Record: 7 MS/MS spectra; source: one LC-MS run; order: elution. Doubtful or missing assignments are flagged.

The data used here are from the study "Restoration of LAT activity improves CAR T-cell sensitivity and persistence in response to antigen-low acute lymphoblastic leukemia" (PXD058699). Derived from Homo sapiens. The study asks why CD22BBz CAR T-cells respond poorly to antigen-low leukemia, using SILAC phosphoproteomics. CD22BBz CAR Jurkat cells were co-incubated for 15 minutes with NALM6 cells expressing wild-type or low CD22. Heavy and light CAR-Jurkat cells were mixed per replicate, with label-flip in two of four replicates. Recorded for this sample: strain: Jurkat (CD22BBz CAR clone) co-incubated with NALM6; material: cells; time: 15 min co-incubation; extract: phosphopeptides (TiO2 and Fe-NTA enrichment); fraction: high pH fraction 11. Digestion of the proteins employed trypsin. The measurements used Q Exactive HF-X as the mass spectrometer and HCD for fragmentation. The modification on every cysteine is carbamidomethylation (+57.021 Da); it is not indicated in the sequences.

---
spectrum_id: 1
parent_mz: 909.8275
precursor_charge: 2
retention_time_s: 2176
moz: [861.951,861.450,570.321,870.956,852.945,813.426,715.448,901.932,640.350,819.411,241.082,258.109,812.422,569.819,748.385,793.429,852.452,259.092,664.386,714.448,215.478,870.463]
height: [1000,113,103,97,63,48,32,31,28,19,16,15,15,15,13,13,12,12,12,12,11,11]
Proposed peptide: EEEEGISQESS[Phospho]EEEQ
Est. probability: 0.20
Next best: EEEEGIS[Phospho]QESSEEEQ (confidence 0.20); EEEEGISQES[Phospho]SEEEQ (confidence 0.20)
Ions assigned, assuming the first:
ion	m/z
b2-H2O	241.08
y2-H2O	258.11
b2	259.09

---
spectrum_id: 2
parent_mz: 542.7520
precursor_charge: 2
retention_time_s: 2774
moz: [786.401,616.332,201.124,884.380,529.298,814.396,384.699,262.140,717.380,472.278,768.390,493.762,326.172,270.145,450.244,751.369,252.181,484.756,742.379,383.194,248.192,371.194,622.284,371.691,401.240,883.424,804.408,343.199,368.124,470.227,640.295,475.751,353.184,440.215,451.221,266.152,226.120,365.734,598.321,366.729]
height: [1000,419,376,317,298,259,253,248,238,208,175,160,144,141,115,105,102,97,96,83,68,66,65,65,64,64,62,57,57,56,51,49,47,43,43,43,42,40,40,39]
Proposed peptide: SIS[Phospho]TSGPLDK
Est. probability: 0.99
Formula: C42H74N11O20P
Calculated mass: 1083.4849 Da
Backbone bonds with an ion: 6 of 9
Protein: C-myc promoter-binding protein (DENND4A, Q7Z401)
Ions assigned:
ion	m/z
b2	201.12
y2	262.14
b3-H3PO4	270.15
int. PLD	326.17
b3	368.12
b4-H3PO4	371.19
int. GPLD	383.19
y9-H3PO4++	450.24
y4	472.28
precursor-H3PO4++	493.76
y5	529.30
y6-H2O	598.32
y6	616.33
y7	717.38
y8-H3PO4	786.40
y8	884.38

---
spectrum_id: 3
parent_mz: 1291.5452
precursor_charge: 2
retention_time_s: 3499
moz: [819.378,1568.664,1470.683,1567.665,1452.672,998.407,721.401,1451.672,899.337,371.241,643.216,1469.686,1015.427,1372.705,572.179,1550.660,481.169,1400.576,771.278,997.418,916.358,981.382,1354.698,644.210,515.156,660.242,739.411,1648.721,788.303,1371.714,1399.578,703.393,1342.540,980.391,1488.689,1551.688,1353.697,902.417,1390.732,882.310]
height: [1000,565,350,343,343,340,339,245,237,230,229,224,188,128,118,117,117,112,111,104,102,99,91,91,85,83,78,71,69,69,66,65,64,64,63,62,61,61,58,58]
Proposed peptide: QENCGAQQVPAGPGTST[Phospho]PPSS[Phospho]PVR
Est. probability: 0.65
Next best: QENCGAQQVPAGPGTS[Phospho]TPPSS[Phospho]PVR (confidence 0.10); QENCGAQQVPAGPGTST[Phospho]PPS[Phospho]SPVR (confidence 0.10); QENCGAQQVPAGPGT[Phospho]STPPSS[Phospho]PVR (confidence 0.05)
Protein: tRNA-dihydrouridine(47) synthase [NAD(P)(+)]-like (DUS3L, Q96G46)
Ions assigned, assuming the first:
ion	m/z
y3	371.24
b4-NH3	515.16
b5-NH3	572.18
b6-NH3	643.22
b6	660.24
y7-H3PO4	721.40
b7-NH3	771.28
b7	788.30
y7	819.38
b8-NH3	899.34
y8-H3PO4	902.42
b8	916.36
b9-H2O	997.42
b9-NH3	998.41
b9	1015.43
y12	1342.54
y13	1399.58
y13 isotope	1400.58
y15-H3PO4	1469.69
y15-H3PO4 isotope	1470.68
y15	1567.67
y15 isotope	1568.66
y16-H2O	1648.72

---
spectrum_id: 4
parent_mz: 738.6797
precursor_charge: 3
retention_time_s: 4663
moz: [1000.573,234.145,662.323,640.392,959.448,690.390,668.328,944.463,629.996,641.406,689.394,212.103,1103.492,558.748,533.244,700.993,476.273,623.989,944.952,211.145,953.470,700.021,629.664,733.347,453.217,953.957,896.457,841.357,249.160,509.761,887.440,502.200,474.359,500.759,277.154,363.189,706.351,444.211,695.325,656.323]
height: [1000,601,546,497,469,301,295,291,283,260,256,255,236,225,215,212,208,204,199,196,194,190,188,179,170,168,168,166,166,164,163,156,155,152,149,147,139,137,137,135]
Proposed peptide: LPNNS[Phospho]SRPST[Phospho]PTINVLESK
Est. probability: 0.25
Next best: LPNNSS[Phospho]RPST[Phospho]PTINVLESK (confidence 0.20); LPNNSSRPS[Phospho]T[Phospho]PTINVLESK (confidence 0.15); LPNNS[Phospho]SRPS[Phospho]TPTINVLESK (confidence 0.10)
Ions assigned, assuming the first:
ion	m/z
b2	211.15
y2	234.15
y3	363.19
y4	476.27
b10-H3PO4++	558.75
y17-H3PO4++	953.47
y9	1000.57

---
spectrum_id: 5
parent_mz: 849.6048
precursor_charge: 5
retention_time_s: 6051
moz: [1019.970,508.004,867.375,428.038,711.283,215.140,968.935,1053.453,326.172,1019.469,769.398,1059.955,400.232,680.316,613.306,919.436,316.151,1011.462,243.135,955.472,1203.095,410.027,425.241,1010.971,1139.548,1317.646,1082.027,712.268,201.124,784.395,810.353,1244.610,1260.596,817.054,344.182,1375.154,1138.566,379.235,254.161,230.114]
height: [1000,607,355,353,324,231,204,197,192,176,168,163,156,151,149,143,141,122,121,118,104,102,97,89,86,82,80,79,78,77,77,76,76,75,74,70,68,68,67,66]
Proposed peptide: ELTVDPTAAGDVRPIMHHPPNQIDDLETQWGVGSS[Phospho]PQR
Est. probability: 0.50
Next best: ELTVDPTAAGDVRPIMHHPPNQIDDLETQWGVGS[Phospho]SPQR (confidence 0.10)
Ions assigned, assuming the first:
ion	m/z
a2	215.14
b2	243.14
int. TVD	316.15
b3-H2O	326.17
b3	344.18
y3	400.23
b4-H2O	425.24
y6-H3PO4	613.31
y6	711.28
y8-H3PO4	769.40
y7	810.35
y8	867.38
b10	955.47
y9	1053.45

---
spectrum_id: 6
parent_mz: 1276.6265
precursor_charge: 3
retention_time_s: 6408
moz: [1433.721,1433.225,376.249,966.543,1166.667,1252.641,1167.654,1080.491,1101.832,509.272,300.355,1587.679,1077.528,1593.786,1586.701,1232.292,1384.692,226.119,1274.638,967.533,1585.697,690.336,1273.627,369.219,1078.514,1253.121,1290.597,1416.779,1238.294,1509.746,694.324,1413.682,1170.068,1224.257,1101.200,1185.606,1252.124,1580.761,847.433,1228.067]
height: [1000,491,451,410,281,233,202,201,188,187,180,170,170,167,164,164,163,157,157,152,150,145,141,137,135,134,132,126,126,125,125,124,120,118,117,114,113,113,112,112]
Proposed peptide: GTPLGT[Phospho]PATSPPPAPLCHSDDYVHISLPQATVTPPR
Est. probability: 0.25
Next best: GTPLGTPATS[Phospho]PPPAPLCHSDDYVHISLPQATVTPPR (confidence 0.20); GT[Phospho]PLGTPATSPPPAPLCHSDDYVHISLPQATVTPPR (confidence 0.15)
Ions assigned, assuming the first:
ion	m/z
b4	369.22
b6-H3PO4	509.27
y9	966.54
y11	1166.67
y22++	1252.12
y25++	1384.69
y13	1416.78
y26++	1433.23
y26++ isotope	1433.72

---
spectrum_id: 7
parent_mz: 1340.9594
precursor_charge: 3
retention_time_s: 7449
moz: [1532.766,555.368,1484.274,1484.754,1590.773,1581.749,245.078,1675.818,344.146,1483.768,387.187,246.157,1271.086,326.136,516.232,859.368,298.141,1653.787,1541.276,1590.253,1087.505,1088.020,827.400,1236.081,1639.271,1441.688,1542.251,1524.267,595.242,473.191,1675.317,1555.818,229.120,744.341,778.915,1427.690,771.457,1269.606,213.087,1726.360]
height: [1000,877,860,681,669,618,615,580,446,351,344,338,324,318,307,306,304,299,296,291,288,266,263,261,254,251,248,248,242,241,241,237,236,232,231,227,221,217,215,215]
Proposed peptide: EDVETGLDPLSLLAT[Phospho]ECTGGKTPDSEDKLFS[Phospho]PVIAR
Est. probability: 0.30
Next best: EDVETGLDPLSLLATECTGGKT[Phospho]PDSEDKLFS[Phospho]PVIAR (confidence 0.30); EDVETGLDPLSLLATECT[Phospho]GGKTPDSEDKLFS[Phospho]PVIAR (confidence 0.25)
Protein: DENN domain-containing protein 4C (DENND4C, Q5VZ89)
Ions assigned, assuming the first:
ion	m/z
int. DP	213.09
int. VE	229.12
b2	245.08
y2	246.16
b3-H2O	326.14
b3	344.15
int. VETG	387.19
b4	473.19
y5	555.37
b7	744.34
y7-H3PO4	771.46
y14++	827.40
b8	859.37
b12	1269.61
y23-H3PO4++	1271.09
y26-H3PO4++	1427.69
y28-H3PO4++	1532.77
y14-H3PO4	1555.82
y28++	1581.75
y29-H3PO4++	1590.25
y29++	1639.27
y14	1653.79
y31-H3PO4++	1675.32
y31-H3PO4++ isotope	1675.82